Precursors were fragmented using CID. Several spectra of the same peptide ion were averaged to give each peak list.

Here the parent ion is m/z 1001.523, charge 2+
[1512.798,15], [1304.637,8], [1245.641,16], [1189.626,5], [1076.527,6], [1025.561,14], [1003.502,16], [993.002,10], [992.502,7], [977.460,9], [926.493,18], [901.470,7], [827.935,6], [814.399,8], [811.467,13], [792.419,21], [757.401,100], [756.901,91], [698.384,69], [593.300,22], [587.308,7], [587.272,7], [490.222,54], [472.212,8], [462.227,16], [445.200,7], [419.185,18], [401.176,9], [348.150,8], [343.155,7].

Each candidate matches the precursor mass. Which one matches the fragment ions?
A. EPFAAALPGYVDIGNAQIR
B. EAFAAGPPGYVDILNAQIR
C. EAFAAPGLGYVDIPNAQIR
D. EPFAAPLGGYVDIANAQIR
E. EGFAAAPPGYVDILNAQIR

C fits best. Counting the matched b and y ions gives 2 for A, 8 for B, 18 for C, 2 for D and 0 for E.

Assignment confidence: near certain
Marked peaks:
- y6, 698.384
- y7 +I, 811.467
- y8 +D, 926.493
- y9 +V, 1025.561
- y11 +GY, 1245.641
- y14 +PGL, 1512.798
- y14(2+), 756.901
- y15(2+) +A, 792.419
- y16(2+) +A, 827.935
- y17(2+) +F, 901.470
- b3 +EAF, 348.150
- b4 +A, 419.185
- b5 +A, 490.222
- b6 +P, 587.272
- b9 +GLG, 814.399
- b10 +Y, 977.460
- b11 +V, 1076.527
- b13 +DI, 1304.637
- b4-H2O, 401.176
- b5-H2O, 472.212
- a5, 462.227
- prec-H2O(2+), 992.502
- prec-NH3(2+), 993.002
- int PGLGYV, 587.308
- y14(2+) M+1, 757.401